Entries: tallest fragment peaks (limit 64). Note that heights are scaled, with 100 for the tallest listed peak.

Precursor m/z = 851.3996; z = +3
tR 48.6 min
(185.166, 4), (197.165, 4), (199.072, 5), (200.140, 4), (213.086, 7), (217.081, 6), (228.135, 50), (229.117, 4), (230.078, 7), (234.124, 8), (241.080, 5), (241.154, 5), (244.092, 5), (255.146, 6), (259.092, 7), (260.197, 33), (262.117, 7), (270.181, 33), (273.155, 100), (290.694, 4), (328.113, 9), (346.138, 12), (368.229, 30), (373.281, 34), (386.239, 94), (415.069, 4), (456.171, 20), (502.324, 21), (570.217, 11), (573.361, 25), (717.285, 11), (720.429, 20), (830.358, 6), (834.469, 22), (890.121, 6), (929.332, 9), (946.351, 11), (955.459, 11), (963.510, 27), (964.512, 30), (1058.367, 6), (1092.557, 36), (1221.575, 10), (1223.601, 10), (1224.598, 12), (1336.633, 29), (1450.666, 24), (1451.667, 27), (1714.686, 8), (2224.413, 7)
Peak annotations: 260.197 is y(2)+; 373.281 is y(3)+; 502.324 is y(4)+; 573.361 is y(5)+; 720.429 is y(6)+; 834.469 is y(7)+; 963.510 is y(8)+; 1092.557 is y(9)+; 1336.633 is y(11)+; 1450.666 is y(12)+; 273.155 is b(2)+; 386.239 is b(3)+; 255.146 is b(2)-H2O+; 368.229 is b(3)-H2O+; 213.086 is int(PD); 230.078 is int(ND); 234.124 is int(NF-CO); 241.080 is int(EE-H2O); 244.092 is int(DQ); 259.092 is int(EE); 262.117 is int(NF); 328.113 is int(PDD); 456.171 is int(PDDQ); 570.217 is int(PDDQN); 717.285 is int(PDDQNF); 964.512 is y(8)+ M+1; 1451.667 is y(12)+ M+1
Likeliest peptide: (+57.02)-SKIPDDQNFNDEEENFAELLK (leaning)

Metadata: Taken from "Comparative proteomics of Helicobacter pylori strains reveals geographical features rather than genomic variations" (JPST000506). Sample details: organism: Helicobacter pylori. Cleaved with trypsin.